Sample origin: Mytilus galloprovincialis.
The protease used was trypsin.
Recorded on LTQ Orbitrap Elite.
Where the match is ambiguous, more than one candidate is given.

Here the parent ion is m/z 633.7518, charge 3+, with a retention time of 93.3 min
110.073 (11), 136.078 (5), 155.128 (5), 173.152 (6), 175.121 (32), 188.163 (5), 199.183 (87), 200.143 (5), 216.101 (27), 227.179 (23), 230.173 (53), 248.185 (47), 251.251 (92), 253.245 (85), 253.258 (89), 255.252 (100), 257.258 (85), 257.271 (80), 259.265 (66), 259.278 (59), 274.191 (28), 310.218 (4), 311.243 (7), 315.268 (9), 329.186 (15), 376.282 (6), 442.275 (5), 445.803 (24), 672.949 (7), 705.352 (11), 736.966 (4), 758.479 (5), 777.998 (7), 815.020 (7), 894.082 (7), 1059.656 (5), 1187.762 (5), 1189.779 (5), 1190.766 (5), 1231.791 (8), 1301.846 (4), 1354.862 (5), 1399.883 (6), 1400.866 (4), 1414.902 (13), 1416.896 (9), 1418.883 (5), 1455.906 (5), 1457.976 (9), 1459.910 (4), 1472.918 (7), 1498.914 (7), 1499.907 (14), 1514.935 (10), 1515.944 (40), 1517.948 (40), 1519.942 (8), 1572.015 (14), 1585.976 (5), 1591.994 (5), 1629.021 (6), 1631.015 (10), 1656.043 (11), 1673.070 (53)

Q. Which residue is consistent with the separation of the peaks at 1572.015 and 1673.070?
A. The distance between the peaks is 101.055, which fits the residue mass of threonine (T), 101.048.

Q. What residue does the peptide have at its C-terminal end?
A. The residue is arginine (R).

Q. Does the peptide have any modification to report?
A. The answer is yes: a TMT 6/10/11-plex tag on K8 and a TMT 6/10/11-plex tag on K9.

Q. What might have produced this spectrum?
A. LITNLINK(tmt)K(tmt)EVR (very strong, 99%)

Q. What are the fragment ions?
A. 175.121 is y1, 199.183 is a2, 227.179 is b2, 230.173 is intact tag, 274.191 is y2, 310.218 is b3-H2O, 329.186 is ITN internal, 442.275 is b4, 672.949 is y7²⁺, 777.998 is y9-NH3²⁺, 1457.976 is y8, 1572.015 is y9, 1656.043 is y10-NH3, 1673.070 is y10

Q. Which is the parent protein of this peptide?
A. Vitellogenin domain-containing protein (MGAL_10B076141, A0A8B6HLJ4), residues 393 to 404.